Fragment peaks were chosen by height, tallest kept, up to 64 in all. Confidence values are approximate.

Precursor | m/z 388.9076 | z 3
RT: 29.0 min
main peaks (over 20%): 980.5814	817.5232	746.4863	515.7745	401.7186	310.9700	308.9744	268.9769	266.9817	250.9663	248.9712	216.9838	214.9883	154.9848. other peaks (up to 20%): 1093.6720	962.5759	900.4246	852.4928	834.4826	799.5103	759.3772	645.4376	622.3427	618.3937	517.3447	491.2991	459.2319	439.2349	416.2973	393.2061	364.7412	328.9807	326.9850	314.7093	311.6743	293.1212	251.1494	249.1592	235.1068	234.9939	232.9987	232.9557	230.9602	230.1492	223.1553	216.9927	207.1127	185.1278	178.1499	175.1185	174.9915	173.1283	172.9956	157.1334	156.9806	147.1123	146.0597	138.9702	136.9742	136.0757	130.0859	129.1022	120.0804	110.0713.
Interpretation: ALYATKTLRK
Reliability: 99%
PTMs: none; Mass error: -1.4 ppm; Backbone bonds with an ion: 8 of 9; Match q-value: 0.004; Taxon: Homo sapiens; Observed mass: 1163.701 Da
Fragment assignments: 129.1022 y1-H2O, 130.0859 y1-NH3, 136.0757 Imm-Y, 147.1123 y1, 157.1334 a2, 185.1278 b2, 314.7093 y5-NH3²⁺, 364.7412 y6-H2O²⁺, 416.2973 y3, 517.3447 y4, 645.4376 y5, 746.4863 y6, 799.5103 y7-H2O, 817.5232 y7, 962.5759 y8-H2O, 980.5814 y8, 1093.6720 y9

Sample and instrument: Derived from Homo sapiens. The peptides under study were measured in the absence of a protease digestion step. What were the spectra measured on? Orbitrap Fusion Lumos.